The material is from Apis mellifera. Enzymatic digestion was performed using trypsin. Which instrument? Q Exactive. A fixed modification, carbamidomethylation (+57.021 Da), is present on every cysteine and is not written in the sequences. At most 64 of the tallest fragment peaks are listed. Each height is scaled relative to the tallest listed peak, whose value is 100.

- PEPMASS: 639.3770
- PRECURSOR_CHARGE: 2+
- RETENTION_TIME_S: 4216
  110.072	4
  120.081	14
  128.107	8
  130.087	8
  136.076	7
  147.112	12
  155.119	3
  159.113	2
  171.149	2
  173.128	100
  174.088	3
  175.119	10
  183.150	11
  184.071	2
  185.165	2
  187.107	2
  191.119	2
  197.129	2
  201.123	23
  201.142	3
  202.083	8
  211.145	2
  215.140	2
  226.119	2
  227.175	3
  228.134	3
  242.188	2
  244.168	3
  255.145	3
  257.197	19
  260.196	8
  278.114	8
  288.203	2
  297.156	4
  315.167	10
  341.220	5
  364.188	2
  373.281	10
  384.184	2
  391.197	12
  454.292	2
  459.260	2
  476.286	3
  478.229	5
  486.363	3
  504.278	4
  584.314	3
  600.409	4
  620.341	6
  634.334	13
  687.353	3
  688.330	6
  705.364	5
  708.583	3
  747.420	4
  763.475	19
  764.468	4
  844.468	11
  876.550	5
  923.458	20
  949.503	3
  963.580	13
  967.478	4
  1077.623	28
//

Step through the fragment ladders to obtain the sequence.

Precursor m/z 639.3770, charge 2+, neutral mass 1276.739 Da.

Here is the y series, read from the C-terminus and starting from water plus a proton (19.018):
y1 147.112: +128.094 = K
y2 260.196: +113.084 = L/I
y3 373.281: +113.085 = L/I
y4 486.363: +113.082 = L/I
y5 600.409: +114.046 = N
y6 763.475: +163.066 = Y
y7 876.550: +113.075 = L/I
y8 963.580: +87.030 = S
y9 1077.623: +114.043 = N
Last y ion to whole peptide (MH+): 200.12 = tentatively L/I + S, or T + V, order unknown

b-ion ladder, read starting at the N-terminus, from a single proton (1.007):
b2 201.123: +200.116 = tentatively L/I + S, or T + V, order unknown
b3 315.167: +114.044 = N

Combined: [200.116]NSLYNLLLK. These steps give only the mass of each gap. Leu and Ile weigh the same, so both are written L.

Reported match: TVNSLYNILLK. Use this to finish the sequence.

200.116 = TV (calculated 200.116)
Peptide mass: 1276.739 Da (calculated).

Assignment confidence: very high
Explained peaks: 147.112 y1, 260.196 y2, 373.281 y3, 486.363 y4, 600.409 y5, 763.475 y6, 876.550 y7, 963.580 y8, 1077.623 y9, 201.123 b2, 315.167 b3, 130.087 y1-NH3, 242.188 y2-H2O, 297.156 b3-H2O, 384.184 b4-H2O, 173.128 a2, 174.088 internal NS-CO, 184.071 internal NS-H2O, 202.083 internal NS, 227.175 internal IL, 228.134 internal NI, 278.114 internal YN, 341.220 internal NIL, 364.188 internal SLY, 391.197 internal LYN, 478.229 internal NSLY, 504.278 internal LYNI, 136.076 immonium Y